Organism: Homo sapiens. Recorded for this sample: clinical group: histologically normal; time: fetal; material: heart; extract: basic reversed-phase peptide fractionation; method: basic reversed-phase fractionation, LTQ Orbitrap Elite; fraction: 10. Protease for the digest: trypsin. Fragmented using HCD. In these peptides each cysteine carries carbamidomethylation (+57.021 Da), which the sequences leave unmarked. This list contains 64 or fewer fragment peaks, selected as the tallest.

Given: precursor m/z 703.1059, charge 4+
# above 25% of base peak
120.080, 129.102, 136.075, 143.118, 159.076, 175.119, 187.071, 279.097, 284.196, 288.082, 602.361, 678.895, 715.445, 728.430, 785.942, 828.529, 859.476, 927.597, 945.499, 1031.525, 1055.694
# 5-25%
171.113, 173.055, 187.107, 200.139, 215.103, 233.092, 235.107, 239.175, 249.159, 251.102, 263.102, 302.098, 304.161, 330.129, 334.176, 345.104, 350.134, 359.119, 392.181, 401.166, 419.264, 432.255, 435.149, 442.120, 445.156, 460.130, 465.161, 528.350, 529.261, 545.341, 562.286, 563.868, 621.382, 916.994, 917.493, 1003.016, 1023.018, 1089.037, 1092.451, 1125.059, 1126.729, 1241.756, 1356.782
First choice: LGIYDADGDGDFDVDDAKVLLGLKER
Match confidence: 99%
Precursor error: +4.5 ppm; Matched intensity: 91%; Cleavages seen: 23 of 25; Neutral mass: 2808.394 Da; Residues the ladder does not order: L1-G2, Y4-D5
Annotation: 120.080 = imm. F | 136.075 = imm. Y | 143.118 = a2 | 159.076 = int. DA-28 | 171.113 = b2 | 173.055 = int. DG | 175.119 = y1 | 187.071 = int. DA | 187.107 = int. DV-28 | 200.139 = int. AK | 215.103 = int. DV | 235.107 = int. DF-28 | 251.102 = int. YD-28 | 263.102 = int. DF | 279.097 = int. YD | 284.196 = b3 | 288.082 = int. DGD | 302.098 = int. DAD | 304.161 = y2 | 330.129 = int. DVD | 334.176 = int. GIY | 345.104 = int. DGDG | 350.134 = int. YDA | 359.119 = int. DADG | 392.181 = int. IYD | 401.166 = int. VDDA | 432.255 = y3 | 435.149 = int. DGDF | 445.156 = int. DVDD | 465.161 = int. YDAD | 528.350 = y9^2 | 545.341 = y4 | 562.286 = b5 | 563.868 = y10^2 | 602.361 = y5 | 621.382 = y11^2 | 678.895 = y12^2 | 715.445 = y6 | 728.430 = y13^2 | 785.942 = y14^2 | 828.529 = y7 | 859.476 = y15^2 | 916.994 = y16^2 | 917.493 = y16^2 isotope | 927.597 = y8 | 945.499 = y17^2 | 1003.016 = y18^2 | 1023.018 = y19-17^2 | 1031.525 = y19^2 | 1055.694 = y9 | 1089.037 = y20^2 | 1092.451 = b11 | 1126.729 = y10 | 1241.756 = y11 | 1356.782 = y12